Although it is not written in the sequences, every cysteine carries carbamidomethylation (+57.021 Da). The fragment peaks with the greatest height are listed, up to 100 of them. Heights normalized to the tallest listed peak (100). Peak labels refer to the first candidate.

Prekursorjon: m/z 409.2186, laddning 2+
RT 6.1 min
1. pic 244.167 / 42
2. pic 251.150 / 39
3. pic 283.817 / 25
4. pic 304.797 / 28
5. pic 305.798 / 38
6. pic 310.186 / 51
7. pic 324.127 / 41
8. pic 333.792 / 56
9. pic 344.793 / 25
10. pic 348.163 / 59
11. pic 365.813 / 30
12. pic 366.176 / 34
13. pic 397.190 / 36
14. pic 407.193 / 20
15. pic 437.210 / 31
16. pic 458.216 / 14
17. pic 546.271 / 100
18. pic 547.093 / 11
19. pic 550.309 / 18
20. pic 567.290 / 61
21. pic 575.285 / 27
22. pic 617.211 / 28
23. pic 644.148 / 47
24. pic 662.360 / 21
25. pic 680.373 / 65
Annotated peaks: 244.167 y2 +PK, 567.290 y5 +DAH, 680.373 y6 +L, 251.150 b2 +HL, 366.176 b3 +D, 437.210 b4 +A, 662.360 y6-H2O, 348.163 b3-H2O, 324.127 internal DAH
Matches:
1. HLDAHPK, secure, 99%
Observed mass: 816.423 Da
Order not shown by the fragments: P6-K7

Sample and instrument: In terms of species, the sample is from Caulobacter vibrioides NA1000. Sample details: strain: NA1000; medium: PYE. The sample was digested using trypsin. Instrument used: timsTOF Pro.